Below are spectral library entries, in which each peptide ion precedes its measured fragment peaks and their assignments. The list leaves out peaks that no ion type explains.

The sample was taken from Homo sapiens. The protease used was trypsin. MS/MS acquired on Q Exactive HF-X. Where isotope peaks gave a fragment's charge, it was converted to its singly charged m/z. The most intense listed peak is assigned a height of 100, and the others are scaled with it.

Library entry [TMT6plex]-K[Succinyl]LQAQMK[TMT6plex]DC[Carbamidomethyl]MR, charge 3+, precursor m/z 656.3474
pk 101.071 12 Imm-Q
pk 158.093 6 y(1)-NH3
pk 175.119 37 y(1)
pk 230.171 100 intact tag
pk 458.282 59 b(1)
pk 466.190 61 y(3)
pk 571.367 29 b(2)
pk 581.219 6 y(4)
pk 699.425 18 b(3)
pk 770.464 9 b(4)
pk 1069.516 6 y(6)
pk 1197.578 5 y(7)
pk 1501.849 24 b(8)
pk 1509.755 10 y(10)
Posterior probability: 90%

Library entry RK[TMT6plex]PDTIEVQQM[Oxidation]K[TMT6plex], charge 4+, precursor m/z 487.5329
pk 101.071 10 Imm-Q
pk 102.055 6 Imm-E
pk 230.171 35 intact tag
pk 363.727 29 b(4) 2+
pk 376.277 38 y(1)
pk 459.314 17 y(2)-CH4SO
pk 523.312 7 y(2)
pk 570.346 4 internal K[TMT6plex]PD
pk 587.373 8 y(3)-CH4SO
pk 827.495 24 b(5)
pk 912.585 17 a(6)
pk 940.580 20 b(6)
pk 1041.628 29 a(7)
pk 1052.596 4 b(7)-NH3
pk 1069.623 100 b(7)
pk 1168.692 13 b(8)
pk 1296.750 9 b(9)
Posterior probability: 99%